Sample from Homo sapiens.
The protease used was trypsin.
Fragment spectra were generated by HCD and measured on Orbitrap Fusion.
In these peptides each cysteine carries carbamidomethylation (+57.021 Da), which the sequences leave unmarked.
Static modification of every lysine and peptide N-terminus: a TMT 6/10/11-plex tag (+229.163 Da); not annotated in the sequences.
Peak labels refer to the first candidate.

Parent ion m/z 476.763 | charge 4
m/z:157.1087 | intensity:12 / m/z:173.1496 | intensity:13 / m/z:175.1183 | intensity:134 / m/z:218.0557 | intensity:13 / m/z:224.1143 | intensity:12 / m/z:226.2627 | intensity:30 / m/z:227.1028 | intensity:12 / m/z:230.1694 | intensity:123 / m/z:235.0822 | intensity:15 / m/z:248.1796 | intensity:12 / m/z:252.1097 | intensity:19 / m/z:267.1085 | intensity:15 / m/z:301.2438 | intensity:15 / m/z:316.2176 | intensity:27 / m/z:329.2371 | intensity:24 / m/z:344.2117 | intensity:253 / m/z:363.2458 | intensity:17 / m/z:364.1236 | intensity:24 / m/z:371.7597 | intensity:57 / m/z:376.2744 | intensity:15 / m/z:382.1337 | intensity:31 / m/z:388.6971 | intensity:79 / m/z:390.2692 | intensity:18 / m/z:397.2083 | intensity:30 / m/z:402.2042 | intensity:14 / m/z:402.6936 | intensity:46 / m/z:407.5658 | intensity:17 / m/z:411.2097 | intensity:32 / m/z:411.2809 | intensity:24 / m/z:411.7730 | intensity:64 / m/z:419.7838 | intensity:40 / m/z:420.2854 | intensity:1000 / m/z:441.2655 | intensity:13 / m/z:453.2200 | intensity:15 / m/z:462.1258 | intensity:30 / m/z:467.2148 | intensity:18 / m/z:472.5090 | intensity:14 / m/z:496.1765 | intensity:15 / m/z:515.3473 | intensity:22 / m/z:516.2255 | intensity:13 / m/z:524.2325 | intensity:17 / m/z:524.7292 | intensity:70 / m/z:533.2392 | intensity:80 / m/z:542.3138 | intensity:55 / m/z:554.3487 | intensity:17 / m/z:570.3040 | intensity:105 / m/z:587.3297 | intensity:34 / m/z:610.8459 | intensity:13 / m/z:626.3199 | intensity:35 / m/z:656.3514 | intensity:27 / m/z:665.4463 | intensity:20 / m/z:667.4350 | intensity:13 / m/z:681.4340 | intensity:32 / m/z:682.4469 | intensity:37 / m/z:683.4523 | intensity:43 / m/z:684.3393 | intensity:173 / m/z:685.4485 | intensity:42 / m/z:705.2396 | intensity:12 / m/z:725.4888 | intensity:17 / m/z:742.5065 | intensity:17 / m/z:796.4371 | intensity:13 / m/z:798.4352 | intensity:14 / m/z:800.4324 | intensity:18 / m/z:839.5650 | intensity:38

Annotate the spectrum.
ion	m/z
y1-H2O+	157.11
y1+	175.12
int(NH-CO)	224.11
int(PE)	227.10
cleaved tag	230.17
y4+++	248.18
int(NH)	252.11
int(HE)	267.11
a1+	316.22
b1+	344.21
y4-NH3++	363.25
int(HED-H2O)	364.12
y4++	371.76
int(HED)	382.13
b5-H2O++	402.20
b5-NH3++	402.69
y8+++	407.57
b5++	411.21
y5-NH3++	411.77
y5++	420.29
b2+	441.27
b6-NH3++	467.21
parent-NH3++++	472.51
int(NHED)	496.18
y2-NH3+	515.35
b7-H2O++	524.23
b7-NH3++	524.73
b7++	533.24
y7++	542.31
b3+	570.30
y8++	610.85
a4+	656.35
b4+	684.34
y4-NH3+	725.49
y4+	742.51
y5+	839.57

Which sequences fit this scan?
NPENHEDPPLKR (prob. 0.99)

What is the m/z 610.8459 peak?
The peak at m/z 610.8459 comes from y8++, that is, the last 8 residues (HEDPPLKR), charge 2+.